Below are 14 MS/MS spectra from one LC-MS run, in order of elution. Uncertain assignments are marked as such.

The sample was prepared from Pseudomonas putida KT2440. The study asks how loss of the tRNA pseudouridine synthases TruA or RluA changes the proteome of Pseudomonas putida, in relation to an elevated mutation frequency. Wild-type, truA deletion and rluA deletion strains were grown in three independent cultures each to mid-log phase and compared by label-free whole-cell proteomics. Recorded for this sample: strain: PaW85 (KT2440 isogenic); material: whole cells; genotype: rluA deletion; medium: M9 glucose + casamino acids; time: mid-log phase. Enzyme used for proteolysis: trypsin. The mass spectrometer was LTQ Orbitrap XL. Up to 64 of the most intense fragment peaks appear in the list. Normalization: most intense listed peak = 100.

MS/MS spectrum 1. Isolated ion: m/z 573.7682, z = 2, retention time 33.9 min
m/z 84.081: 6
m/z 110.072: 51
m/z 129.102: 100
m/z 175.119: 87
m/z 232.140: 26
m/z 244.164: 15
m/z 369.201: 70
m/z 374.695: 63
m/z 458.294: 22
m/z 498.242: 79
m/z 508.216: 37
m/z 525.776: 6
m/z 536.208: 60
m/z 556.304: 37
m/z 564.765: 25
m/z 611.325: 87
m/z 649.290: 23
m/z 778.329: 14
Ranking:
- Q[Ammonia-loss]ASEHLEHGR, favoured, 70%
Assignments: 110.072 -> immonium H, 175.119 -> y1, 232.140 -> y2, 369.201 -> y3, 374.695 -> y6 2+, 498.242 -> y4, 508.216 -> a5, 536.208 -> b5, 564.765 -> prec-H2O 2+, 611.325 -> y5, 649.290 -> b6, 778.329 -> b7

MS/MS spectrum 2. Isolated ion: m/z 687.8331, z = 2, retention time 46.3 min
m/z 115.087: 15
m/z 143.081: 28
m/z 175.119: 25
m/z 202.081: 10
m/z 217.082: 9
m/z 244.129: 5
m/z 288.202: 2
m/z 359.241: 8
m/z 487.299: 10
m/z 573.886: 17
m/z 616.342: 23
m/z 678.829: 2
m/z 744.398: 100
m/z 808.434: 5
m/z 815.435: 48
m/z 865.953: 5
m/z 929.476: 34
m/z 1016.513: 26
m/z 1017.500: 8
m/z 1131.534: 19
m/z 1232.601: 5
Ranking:
- AATDSNAGAEQAIR, secure, 99%
Molecular formula: C54H91N19O23 | Mass error: -1.4 ppm | Intensity explained: 90%
Assignments: 115.087 -> a2, 143.081 -> b2, 175.119 -> y1, 202.081 -> internal SN, 217.082 -> internal TD, 244.129 -> b3, 288.202 -> y2, 359.241 -> y3, 487.299 -> y4, 616.342 -> y5, 678.829 -> prec-H2O 2+, 744.398 -> y7, 815.435 -> y8, 929.476 -> y9, 1016.513 -> y10, 1131.534 -> y11

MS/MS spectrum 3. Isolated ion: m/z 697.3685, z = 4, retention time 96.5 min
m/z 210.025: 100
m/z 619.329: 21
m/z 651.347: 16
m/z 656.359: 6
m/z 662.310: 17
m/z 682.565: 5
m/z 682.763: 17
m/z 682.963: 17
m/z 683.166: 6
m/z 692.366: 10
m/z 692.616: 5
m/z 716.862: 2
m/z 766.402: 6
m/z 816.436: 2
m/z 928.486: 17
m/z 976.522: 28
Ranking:
- ELTFQDLESQLQVVIRDSGRAQPR via the M+1 peak, outside chance, 10%
- EITFQDLESQLQVVIRDSGRAQPR via the M+1 peak, outside chance, 10%
Leucine and isoleucine cannot be told apart here.
Assignments for the leading candidate: 692.616 -> prec-H2O 4+

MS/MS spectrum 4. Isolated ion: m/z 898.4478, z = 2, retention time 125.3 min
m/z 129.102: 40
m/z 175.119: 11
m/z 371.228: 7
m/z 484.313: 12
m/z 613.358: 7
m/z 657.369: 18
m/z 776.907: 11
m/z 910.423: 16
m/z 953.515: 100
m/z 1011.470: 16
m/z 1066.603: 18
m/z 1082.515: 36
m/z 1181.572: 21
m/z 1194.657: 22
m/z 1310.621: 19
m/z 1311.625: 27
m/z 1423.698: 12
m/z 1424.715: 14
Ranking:
- GGQGDWGALPAQPVASGAR via the M+1 peak, probable, 90%
Molecular formula: C77H119N25O25 | Intensity explained: 44%
Assignments: 175.119 -> y1, 657.369 -> y7, 776.907 -> y16 2+, 953.515 -> y10, 1066.603 -> y11, 1194.657 -> y13

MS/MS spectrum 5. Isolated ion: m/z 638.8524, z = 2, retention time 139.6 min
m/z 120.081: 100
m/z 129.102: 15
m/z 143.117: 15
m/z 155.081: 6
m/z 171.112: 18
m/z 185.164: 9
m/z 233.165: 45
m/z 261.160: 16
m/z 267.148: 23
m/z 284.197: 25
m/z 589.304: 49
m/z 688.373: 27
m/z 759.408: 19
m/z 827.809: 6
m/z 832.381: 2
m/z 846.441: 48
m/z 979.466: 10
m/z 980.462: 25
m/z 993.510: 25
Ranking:
- GILFSAVGTAGQR, favoured, 75%
- AVLFSAVGTAGQR, outside chance, 25%
More than one peptide fits the precursor and some of the fragments.
Assignments for the leading candidate: 120.081 -> immonium F, 143.117 -> a2, 171.112 -> b2, 233.165 -> internal LF-CO, 261.160 -> internal LF, 284.197 -> b3, 589.304 -> y6, 688.373 -> y7, 759.408 -> y8, 846.441 -> y9, 993.510 -> y10

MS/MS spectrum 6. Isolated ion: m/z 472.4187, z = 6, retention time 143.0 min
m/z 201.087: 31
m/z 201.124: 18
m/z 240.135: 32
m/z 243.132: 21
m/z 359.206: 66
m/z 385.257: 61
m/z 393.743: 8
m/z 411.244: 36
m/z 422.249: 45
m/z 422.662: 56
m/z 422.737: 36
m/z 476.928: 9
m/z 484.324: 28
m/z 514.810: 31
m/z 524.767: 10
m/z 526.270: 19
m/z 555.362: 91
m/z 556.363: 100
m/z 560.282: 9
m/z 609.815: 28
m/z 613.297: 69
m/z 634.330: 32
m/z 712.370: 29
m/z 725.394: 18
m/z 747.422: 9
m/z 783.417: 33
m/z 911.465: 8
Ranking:
- EMEKIVEAIKGGDPLVAHQASVDHVR via the M+1 peak, probable, 90%
Molecular formula: C122H202N36O39S | Intensity explained: 30%
Assignments: 411.244 -> y3, 476.928 -> y13 3+, 524.767 -> y9 2+, 526.270 -> y4, 560.282 -> y10 2+, 609.815 -> y11 2+, 613.297 -> b5-H2O, 634.330 -> b12-H2O 2+, 712.370 -> y6, 783.417 -> y7, 911.465 -> y8

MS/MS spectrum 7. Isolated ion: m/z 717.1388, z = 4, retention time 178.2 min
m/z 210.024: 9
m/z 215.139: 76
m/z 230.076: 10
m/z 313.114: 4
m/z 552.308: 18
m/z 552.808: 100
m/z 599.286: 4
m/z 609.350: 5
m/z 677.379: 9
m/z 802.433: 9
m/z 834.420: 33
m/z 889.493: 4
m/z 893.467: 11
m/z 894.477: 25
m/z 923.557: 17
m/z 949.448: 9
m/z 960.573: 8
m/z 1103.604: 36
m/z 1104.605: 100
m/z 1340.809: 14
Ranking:
- NDTASAGC[Carbamidomethyl]QLYLTKPLGIGILTTAEKK via the M+2 peak, uncertain, 60%
Assignments: 230.076 -> b2, 313.114 -> b3-H2O, 677.379 -> y6, 923.557 -> y17 2+, 960.573 -> y9, 1340.809 -> y13

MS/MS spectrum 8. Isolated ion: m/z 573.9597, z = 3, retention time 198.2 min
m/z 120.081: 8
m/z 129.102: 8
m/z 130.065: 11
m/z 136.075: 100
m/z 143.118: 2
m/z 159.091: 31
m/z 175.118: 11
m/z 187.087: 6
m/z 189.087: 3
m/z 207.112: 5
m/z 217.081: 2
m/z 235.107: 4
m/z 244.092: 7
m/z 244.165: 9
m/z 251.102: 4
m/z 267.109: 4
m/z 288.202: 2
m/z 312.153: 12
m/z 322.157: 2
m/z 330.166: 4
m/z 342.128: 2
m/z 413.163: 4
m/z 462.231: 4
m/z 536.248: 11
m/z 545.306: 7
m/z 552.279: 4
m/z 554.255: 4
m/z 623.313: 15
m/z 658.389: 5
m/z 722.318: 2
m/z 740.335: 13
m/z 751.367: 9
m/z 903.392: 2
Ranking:
- DTLLPDEALQAYVDR via the M+1 peak, probable, 90%
Molecular formula: C75H119N19O27 | Intensity explained: 56%
Assignments: 136.075 -> immonium Y, 175.118 -> y1, 189.087 -> a2, 207.112 -> internal AY-CO, 217.081 -> b2, 235.107 -> internal AY, 312.153 -> b3-H2O, 330.166 -> b3, 342.128 -> internal PDE, 413.163 -> internal PDEA, 462.231 -> internal QAYV, 552.279 -> y4, 623.313 -> y5, 751.367 -> y6

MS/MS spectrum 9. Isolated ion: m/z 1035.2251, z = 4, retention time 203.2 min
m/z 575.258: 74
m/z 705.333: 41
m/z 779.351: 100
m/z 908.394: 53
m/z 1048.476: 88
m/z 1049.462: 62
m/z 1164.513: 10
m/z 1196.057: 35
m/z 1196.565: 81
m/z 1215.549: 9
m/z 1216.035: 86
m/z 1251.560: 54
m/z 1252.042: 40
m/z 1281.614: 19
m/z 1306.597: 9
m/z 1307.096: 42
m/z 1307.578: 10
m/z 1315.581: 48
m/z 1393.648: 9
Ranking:
- AGNNPLFHAMVEAGVQAGYPRTEDLN[Deamidated]GYQQEGFGPMDR, favoured, 70%
Assignments: 575.258 -> y5, 705.333 -> b14 2+, 779.351 -> y7, 908.394 -> y8, 1048.476 -> y18-H2O 2+, 1164.513 -> y10, 1216.035 -> y21 2+, 1251.560 -> y22 2+, 1281.614 -> b12, 1306.597 -> y23-H2O 2+, 1315.581 -> y23 2+, 1393.648 -> y25 2+

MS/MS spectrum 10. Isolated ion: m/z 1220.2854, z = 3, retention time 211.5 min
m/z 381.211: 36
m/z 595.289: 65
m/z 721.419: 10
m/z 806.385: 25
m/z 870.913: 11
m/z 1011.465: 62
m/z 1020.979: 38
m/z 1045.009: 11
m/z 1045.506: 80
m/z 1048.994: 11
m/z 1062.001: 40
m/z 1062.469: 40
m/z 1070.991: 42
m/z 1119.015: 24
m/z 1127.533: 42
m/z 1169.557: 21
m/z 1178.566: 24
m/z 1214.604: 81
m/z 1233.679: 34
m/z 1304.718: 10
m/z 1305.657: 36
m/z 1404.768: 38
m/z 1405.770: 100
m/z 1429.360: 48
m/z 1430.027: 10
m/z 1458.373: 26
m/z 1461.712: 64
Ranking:
- RDSVHGPFDGTITIDEANNTITAN[Deamidated]GNLIQVIYAK, uncertain, 55%
- RDSVHGPFDGTITIDEANNTITANGN[Deamidated]LIQVIYAK, outside chance, 20%
The site of the modification is ambiguous.
Assignments for the leading candidate: 381.211 -> y3, 595.289 -> b5, 721.419 -> y6, 806.385 -> b15 2+, 870.913 -> b16 2+, 1011.465 -> b9, 1062.001 -> b20-H2O 2+, 1062.469 -> b20-NH3 2+, 1070.991 -> b20 2+, 1119.015 -> b21-NH3 2+, 1127.533 -> b21 2+, 1169.557 -> b22-NH3 2+, 1214.604 -> prec-NH3 3+, 1233.679 -> y11, 1304.718 -> y12, 1405.770 -> y13

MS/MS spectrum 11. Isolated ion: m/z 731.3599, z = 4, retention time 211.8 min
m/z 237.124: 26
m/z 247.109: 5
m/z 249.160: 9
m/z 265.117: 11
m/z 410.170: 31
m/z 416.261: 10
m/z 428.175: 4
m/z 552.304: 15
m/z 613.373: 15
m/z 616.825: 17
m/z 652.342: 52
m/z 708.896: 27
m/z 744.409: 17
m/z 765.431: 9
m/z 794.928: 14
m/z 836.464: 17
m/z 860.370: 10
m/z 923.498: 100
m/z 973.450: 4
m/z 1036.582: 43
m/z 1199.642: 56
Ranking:
- LGFDSPDGALEC[Carbamidomethyl]ATALAEGGSAHLVVHAR via the M+1 peak, favoured, 75%
- LGFDTPDGALDC[Carbamidomethyl]ATALAEGGSAHLVVHAR via the M+1 peak, outside chance, 10%
More than one peptide fits the precursor and some of the fragments.
Assignments for the leading candidate: 552.304 -> y11 2+, 616.825 -> y12 2+, 652.342 -> y13 2+, 708.896 -> y14 2+, 744.409 -> y15 2+, 794.928 -> y16 2+, 860.370 -> b9, 973.450 -> b10

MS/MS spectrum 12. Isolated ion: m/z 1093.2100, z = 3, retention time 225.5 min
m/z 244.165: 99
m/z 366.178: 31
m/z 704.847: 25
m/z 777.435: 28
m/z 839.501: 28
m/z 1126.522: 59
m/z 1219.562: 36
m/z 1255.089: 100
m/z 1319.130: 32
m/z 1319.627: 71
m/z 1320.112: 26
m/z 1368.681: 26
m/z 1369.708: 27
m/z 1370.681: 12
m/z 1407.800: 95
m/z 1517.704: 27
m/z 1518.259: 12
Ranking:
- GVIEQLKAWGATGAEELDGREENITFSMPK via the M+1 peak, uncertain, 60%
Assignments: 244.165 -> y2, 704.847 -> y12 2+, 839.501 -> b8, 1126.522 -> y21 2+, 1219.562 -> y22 2+, 1255.089 -> y23 2+, 1319.130 -> y24 2+, 1319.627 -> y24 2+ iso1

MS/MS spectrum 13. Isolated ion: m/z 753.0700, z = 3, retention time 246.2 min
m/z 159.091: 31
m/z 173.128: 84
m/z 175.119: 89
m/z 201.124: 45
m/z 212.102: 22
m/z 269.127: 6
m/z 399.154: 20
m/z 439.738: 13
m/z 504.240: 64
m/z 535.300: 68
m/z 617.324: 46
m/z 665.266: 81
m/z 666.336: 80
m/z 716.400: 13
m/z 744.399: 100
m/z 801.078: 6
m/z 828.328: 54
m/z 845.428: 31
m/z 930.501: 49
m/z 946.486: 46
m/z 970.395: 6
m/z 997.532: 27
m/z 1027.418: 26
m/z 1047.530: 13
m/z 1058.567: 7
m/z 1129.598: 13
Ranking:
- SLPN[Deamidated]VNVITSALTTEVLGNGEK, uncertain, 40%
- SLPNVN[Deamidated]VITSALTTEVLGNGEK, uncertain, 40%
- SLPNVNVITSALTTEVLGNGEK via the M+1 peak, outside chance, 10%
Either deamidation, or the instrument picked a heavier isotope.
Assignments for the leading candidate: 173.128 -> a2, 201.124 -> b2, 504.240 -> y5, 617.324 -> y6, 716.400 -> y7, 845.428 -> y8, 946.486 -> y9, 1047.530 -> y10

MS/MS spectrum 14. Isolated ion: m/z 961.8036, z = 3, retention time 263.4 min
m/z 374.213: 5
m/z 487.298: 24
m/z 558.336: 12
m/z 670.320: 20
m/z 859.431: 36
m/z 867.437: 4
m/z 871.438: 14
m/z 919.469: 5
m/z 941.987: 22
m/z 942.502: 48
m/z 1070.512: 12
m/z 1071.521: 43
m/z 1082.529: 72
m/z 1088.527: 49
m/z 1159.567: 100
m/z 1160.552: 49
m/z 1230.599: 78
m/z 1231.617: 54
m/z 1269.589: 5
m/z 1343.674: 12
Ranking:
- GSHFYLTLYWAEALAAQTDDAALQAR via the M+1 peak, probable, 90%
Molecular formula: C131H192N34O40 | Intensity explained: 70%
Assignments: 374.213 -> y3, 487.298 -> y4, 558.336 -> y5, 670.320 -> b11 2+, 859.431 -> y8, 919.469 -> b8, 1070.512 -> y10-H2O, 1071.521 -> y10-NH3, 1082.529 -> b9, 1088.527 -> y10, 1159.567 -> y11, 1230.599 -> y12, 1343.674 -> y13